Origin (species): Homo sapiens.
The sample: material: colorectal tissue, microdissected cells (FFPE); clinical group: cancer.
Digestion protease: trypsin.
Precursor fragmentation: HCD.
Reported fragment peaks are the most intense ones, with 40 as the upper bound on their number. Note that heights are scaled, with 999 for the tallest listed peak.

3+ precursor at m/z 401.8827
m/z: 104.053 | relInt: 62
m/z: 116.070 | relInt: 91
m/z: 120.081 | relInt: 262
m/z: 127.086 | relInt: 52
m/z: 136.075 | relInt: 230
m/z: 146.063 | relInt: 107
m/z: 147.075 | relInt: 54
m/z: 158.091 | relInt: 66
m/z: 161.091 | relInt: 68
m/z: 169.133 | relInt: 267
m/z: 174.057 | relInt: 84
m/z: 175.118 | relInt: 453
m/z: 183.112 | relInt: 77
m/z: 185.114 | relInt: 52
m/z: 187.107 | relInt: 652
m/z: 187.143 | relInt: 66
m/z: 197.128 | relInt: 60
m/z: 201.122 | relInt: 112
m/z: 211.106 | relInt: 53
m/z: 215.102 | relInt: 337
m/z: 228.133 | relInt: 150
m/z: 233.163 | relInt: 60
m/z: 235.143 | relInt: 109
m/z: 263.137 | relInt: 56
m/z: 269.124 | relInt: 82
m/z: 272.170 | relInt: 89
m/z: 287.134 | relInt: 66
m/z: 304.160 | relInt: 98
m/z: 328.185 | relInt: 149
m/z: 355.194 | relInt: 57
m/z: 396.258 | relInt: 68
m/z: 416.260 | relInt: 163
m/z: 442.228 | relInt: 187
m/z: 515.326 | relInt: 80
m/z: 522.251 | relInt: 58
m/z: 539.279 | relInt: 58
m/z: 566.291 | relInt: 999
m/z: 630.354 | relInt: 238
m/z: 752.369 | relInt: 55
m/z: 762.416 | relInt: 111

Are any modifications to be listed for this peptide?
No modification to report.

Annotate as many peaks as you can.
y4 566.291
a2 187.107
y1 175.118
b2 215.102
internal PV-28 169.133
imm(Y) 136.075
b4 442.228
internal LN 228.133
b3 328.185
y6 762.416
internal VY-28 235.143
y2 304.160
y2-17 287.134
y1-17 158.091
internal PV 197.128
b5-17 522.251
b5 539.279
internal VY 263.137

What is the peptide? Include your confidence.
#1 DVLNPVYVER [0.99]